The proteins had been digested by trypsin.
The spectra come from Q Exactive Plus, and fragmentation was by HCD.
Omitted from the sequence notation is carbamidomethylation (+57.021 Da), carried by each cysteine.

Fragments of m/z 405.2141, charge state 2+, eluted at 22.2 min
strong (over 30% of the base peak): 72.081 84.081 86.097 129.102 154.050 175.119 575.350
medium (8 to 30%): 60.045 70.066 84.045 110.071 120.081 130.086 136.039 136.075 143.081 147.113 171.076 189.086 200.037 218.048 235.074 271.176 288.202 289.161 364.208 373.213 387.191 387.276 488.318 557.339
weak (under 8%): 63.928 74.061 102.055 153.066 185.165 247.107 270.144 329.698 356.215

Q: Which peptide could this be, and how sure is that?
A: SM[+15.9949]STVIR (prob. 99%)

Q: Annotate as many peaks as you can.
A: [(60.045, "a1"), (72.081, "imm V"), (74.061, "imm T"), (86.097, "imm L/I"), (171.076, "b2-CH4SO"), (175.119, "y1"), (189.086, "internal ST"), (235.074, "b2"), (271.176, "y2-NH3"), (288.202, "y2"), (373.213, "precursor-CH4SO++"), (488.318, "y4"), (557.339, "y5-H2O"), (575.350, "y5")]